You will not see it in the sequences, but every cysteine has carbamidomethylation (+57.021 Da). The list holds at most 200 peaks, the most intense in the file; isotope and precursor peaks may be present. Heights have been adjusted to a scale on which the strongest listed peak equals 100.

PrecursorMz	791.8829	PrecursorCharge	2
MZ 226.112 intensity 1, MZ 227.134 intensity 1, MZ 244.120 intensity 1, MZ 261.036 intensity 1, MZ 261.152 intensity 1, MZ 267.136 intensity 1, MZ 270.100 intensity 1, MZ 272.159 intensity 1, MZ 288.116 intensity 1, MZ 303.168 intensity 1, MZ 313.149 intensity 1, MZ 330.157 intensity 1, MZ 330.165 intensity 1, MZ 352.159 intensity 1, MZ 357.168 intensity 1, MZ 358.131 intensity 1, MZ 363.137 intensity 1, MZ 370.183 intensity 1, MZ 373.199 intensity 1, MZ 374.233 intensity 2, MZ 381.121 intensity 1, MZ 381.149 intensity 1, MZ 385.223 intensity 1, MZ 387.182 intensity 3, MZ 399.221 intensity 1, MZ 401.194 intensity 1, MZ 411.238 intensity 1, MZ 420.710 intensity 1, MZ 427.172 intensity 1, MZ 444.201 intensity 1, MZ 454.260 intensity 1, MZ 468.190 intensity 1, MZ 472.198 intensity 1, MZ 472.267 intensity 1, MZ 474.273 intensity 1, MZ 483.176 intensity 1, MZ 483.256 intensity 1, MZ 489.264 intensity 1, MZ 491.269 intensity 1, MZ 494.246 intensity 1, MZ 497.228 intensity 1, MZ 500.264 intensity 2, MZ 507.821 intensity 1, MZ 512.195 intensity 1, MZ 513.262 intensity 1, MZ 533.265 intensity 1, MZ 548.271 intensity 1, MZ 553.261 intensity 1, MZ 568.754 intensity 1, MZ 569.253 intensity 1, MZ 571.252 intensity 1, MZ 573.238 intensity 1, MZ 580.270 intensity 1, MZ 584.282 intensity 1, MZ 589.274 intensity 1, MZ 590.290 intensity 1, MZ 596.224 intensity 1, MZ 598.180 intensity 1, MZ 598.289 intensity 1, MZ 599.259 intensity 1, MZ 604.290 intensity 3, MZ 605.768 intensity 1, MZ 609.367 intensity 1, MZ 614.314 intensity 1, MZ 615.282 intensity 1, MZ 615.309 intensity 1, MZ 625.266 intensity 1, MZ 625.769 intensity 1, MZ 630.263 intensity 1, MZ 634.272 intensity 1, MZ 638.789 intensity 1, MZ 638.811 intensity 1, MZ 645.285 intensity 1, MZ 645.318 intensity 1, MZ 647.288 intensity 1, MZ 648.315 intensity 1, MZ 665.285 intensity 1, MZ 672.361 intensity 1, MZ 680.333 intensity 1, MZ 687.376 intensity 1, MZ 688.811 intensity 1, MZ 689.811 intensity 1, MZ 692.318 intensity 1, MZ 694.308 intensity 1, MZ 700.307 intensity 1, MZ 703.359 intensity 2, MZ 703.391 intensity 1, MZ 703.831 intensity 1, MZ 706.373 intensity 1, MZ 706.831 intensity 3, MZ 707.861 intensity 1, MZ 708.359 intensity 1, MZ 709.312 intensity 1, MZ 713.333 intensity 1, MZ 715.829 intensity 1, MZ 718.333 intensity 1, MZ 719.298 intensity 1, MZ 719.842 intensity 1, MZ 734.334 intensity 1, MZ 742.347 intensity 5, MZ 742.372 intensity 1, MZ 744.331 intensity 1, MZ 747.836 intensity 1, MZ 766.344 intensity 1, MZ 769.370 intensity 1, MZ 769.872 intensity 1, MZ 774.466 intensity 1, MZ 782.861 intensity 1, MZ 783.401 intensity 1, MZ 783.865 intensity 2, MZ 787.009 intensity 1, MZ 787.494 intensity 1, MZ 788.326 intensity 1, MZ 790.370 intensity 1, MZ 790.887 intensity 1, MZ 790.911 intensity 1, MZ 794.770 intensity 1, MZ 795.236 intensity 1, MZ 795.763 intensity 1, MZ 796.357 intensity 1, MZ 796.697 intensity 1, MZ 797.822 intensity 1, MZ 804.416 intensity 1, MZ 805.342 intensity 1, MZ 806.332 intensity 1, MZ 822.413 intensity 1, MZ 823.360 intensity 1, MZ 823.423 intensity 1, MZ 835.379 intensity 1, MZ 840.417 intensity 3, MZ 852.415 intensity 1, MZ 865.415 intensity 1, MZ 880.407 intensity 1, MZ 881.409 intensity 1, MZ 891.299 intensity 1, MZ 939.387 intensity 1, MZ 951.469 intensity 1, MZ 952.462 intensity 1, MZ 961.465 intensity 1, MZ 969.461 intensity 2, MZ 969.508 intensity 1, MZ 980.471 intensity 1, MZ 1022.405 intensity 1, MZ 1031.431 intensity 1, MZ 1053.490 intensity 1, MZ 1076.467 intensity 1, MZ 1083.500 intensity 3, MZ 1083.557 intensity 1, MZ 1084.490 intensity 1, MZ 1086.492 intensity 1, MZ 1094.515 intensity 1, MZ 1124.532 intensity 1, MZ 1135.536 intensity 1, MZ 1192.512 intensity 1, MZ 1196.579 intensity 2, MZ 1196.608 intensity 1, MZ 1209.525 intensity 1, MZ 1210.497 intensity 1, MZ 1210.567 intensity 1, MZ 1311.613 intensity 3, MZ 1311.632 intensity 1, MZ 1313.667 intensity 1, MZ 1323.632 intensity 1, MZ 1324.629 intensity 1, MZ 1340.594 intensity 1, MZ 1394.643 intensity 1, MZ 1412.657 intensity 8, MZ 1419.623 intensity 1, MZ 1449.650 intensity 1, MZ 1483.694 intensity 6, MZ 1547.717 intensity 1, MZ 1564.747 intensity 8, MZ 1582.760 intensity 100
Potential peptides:
  VATDINEHVDDINK (0.99)
Mods: none
Error: -7.7 ppm
Share of listed intensity explained: 76%
Bond coverage: 12 of 13
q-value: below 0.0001
Residues the ladder does not order: N13-K14
Marked peaks:
1582.760,precursor
1412.657,y12
1483.694,y13
742.347,y13++
387.182,b4
706.831,y12++
840.417,y7
604.290,y5
1083.500,y9
1311.613,y11
1196.579,y10
500.264,b5
374.233,y3
703.359,y6
969.461,y8
1419.623,b13-NH3
489.264,y4
261.152,y2
614.314,b6
852.415,a8
1394.643,y12-H2O
272.159,b3
1094.515,b10
381.149,NEH internal
288.116,ATD internal
880.407,b8
1209.525,b11
881.409,b8 isotope
352.159,HVD internal
363.137,NEH-H2O internal
420.710,y7++
1192.512,b11-NH3
961.465,b9-H2O
822.413,y7-H2O
330.165,TDI internal
823.423,y7-H2O isotope
472.198,DINE internal

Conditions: The proteins were cleaved with trypsin.